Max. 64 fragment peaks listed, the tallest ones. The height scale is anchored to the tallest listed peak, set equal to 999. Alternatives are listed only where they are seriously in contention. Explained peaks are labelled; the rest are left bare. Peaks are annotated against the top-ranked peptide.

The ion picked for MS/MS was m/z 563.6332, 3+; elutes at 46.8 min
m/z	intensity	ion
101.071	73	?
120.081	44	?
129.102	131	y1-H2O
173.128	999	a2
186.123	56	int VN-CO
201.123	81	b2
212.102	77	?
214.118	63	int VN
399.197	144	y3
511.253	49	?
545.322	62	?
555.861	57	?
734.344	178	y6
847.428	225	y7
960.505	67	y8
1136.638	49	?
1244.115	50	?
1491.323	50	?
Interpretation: TVESVNVIIATYHDK - 90%
Formula: C75H121N19O25
Calculated mass: 1687.8781 Da
Mass error: -0.2 ppm
Protein match: Elongation factor 2 (AFUA_2G13530, Q4X0G7)
Residues: 182-196
Neutral mass: 1687.878 Da

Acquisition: Live conidia washed in ammonium bicarbonate, shaved with trypsin for 5 min, filtered and dried; secreted proteins purified by C4 SPE and digested. Nano-RSLC C18 reversed-phase, Q Exactive Plus/HF, positive mode, Top10 DDA with HCD. Digestion: trypsin.